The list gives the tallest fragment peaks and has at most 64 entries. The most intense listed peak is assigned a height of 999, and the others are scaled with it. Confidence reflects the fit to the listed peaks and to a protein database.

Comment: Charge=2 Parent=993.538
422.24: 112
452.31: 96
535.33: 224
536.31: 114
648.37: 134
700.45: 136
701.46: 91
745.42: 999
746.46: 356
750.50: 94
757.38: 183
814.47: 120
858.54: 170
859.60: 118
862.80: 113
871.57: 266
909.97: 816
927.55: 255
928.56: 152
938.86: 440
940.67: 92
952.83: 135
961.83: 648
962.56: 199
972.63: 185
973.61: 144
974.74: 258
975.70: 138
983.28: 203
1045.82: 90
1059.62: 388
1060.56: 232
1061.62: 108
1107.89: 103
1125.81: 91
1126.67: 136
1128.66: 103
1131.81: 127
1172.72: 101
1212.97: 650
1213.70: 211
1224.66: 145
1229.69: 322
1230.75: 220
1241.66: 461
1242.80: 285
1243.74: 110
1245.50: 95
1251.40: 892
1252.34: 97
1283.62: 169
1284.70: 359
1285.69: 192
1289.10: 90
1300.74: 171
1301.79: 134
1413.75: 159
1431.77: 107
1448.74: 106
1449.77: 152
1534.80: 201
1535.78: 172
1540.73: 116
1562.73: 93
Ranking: {"PALGISM(+15.99)AGLSNLPSDVISK": 0.99}
Formula: C86H148N22O29S | Share of listed intensity explained: 49% | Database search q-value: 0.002 | Observed mass: 1985.061 Da
Fragment ions:
745.42: y7
909.97: y18²⁺
1241.66: b13
1059.62: y10
746.46: y7 isotope
1229.69: y12
1242.80: b13 isotope
927.55: b10
1060.56: y10 isotope
1230.75: y12 isotope
1213.70: a13
1534.80: y15
972.63: y9
757.38: b8
1535.78: y15 isotope
1300.74: y13
858.54: y8
928.56: b10 isotope
1224.66: b13-NH3
973.61: y9 isotope
648.37: y6
1301.79: y13 isotope
814.47: b9
859.60: y8 isotope
1540.73: b16
1128.66: b12
1172.72: y11
452.31: b5

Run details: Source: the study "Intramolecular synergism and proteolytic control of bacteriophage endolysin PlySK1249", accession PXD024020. Species in the dataset: Streptococcus agalactiae FSL S3-026 and Streptococcus dysgalactiae subsp. equisimilis SK1249. Proteolysis: trypsin. Low-resolution MS/MS; allow 0.5 m/z on fragment masses.